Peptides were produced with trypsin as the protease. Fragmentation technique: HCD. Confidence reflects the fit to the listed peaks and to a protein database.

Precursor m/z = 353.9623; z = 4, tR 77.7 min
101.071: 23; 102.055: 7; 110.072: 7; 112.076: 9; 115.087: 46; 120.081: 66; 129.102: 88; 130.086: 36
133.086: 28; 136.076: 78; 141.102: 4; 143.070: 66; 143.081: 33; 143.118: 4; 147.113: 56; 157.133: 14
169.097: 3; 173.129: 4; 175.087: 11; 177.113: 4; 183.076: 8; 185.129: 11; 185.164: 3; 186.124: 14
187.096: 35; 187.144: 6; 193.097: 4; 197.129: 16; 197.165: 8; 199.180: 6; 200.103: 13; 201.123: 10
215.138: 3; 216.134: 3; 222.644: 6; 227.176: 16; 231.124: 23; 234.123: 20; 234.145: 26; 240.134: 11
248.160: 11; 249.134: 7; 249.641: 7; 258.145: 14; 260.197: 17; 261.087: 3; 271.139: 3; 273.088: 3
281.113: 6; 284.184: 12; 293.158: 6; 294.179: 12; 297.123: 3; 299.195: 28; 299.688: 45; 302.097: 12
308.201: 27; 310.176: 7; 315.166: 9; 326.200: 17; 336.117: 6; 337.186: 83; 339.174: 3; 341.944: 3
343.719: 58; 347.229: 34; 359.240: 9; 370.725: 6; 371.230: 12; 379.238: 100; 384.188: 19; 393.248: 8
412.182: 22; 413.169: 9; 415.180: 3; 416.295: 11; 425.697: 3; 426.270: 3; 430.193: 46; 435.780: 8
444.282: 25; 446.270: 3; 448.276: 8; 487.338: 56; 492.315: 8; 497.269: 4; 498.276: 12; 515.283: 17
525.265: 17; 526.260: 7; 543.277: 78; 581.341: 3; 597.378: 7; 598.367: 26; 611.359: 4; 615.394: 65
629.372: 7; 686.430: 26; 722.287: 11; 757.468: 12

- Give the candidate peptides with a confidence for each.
  KEGDLIAAQARLK, confident, 99%

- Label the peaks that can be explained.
  147.11 y1, 260.20 y2, 416.30 y3, 487.34 y4, 615.39 y5, 308.20 y5++, 686.43 y6, 343.72 y6++, 757.47 y7, 379.24 y7++, 435.78 y8++, 258.15 b2, 315.17 b3, 430.19 b4, 543.28 b5, 129.10 y1-H2O, 130.09 y1-NH3, 598.37 y5-NH3, 299.69 y5-NH3++, 370.73 y7-NH3++, 240.13 b2-H2O, 412.18 b4-H2O, 413.17 b4-NH3, 525.27 b5-H2O, 515.28 a5, 115.09 int. AA-CO, 143.08 int. AA, 157.13 int. IA-CO, 185.13 int. IA, 199.18 int. LI-CO, 200.10 int. AQ, 227.18 int. LI, 271.14 int. AAQ, 302.10 int. EGD, 415.18 int. EGDL, 101.07 imm(Q), 102.06 imm(E)

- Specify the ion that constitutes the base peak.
  The signal at m/z 379.238 is annotated y7++: the last 7 residues (AAQARLK), charge 2+.